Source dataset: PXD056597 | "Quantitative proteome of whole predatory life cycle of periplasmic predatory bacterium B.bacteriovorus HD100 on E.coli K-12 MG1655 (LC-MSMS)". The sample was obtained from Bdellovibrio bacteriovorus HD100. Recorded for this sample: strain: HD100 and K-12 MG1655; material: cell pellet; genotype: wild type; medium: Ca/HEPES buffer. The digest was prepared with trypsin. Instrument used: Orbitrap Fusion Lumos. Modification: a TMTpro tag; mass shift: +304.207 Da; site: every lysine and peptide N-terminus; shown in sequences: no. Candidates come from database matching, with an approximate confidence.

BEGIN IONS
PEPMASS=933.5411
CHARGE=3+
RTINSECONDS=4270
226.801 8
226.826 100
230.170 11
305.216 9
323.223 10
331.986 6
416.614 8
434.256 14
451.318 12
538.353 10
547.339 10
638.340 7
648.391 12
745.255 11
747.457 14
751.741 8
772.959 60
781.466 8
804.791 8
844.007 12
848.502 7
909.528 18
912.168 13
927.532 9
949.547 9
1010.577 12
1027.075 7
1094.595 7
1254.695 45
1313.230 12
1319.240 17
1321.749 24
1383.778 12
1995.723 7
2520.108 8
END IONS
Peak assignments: 451.318 is y1, 538.353 is y2, 781.466 is y5, 909.528 is y7, 1010.577 is y8, 1254.695 is y10, 844.007 is y11++, 434.256 is b1, 547.339 is b2, 648.391 is b3, 747.457 is b4, 848.502 is b5, 949.547 is b6, 772.959 is b8++, 1094.595 is b7-H2O, 927.532 is precursor-H2O+++, 305.216 is tag ion
Interpretation: EITVTTYKPFTGAGSVSK
Estimated confidence: secure, 99%
Modified residues: only the fixed ones; Elemental formula: C109[13C]21H211N23[15N]6O37; Calculated monoisotopic mass: 2797.6047 Da; Precursor error: -1.2 ppm; Matched intensity: 49%; Cleavages seen: 13 of 17; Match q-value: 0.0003; Protein match: Fibronectin type-III domain-containing protein (Bd3027, Q6MIW8); Taxon: Bdellovibrio bacteriovorus; Precursor neutral mass: 2797.601 Da; Stretches of unproven order: P9-F10, G12-A13, G14-V16